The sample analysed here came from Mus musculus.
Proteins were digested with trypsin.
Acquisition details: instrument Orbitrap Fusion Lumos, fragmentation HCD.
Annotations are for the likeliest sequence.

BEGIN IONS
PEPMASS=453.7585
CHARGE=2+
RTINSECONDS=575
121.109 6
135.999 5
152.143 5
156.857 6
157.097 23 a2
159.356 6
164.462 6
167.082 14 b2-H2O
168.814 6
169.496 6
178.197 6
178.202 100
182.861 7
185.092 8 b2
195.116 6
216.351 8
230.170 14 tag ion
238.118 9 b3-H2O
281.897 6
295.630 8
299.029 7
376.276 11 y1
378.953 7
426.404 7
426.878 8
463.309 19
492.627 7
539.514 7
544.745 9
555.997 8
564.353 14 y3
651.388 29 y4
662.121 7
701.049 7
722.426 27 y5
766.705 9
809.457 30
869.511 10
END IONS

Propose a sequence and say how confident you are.
(+42.01)-AAASSTK(+229.16)
Confidence: 95%

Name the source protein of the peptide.
Zinc finger protein 335 (Znf335, A2A5K6), residues 1011 to 1017; it is shared, with other genes numbering 1.

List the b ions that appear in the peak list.
b2.

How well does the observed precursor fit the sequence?
Error in ppm: +0.4 (calculated m/z 453.7583).

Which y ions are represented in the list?
y1, y3, y4 and y5.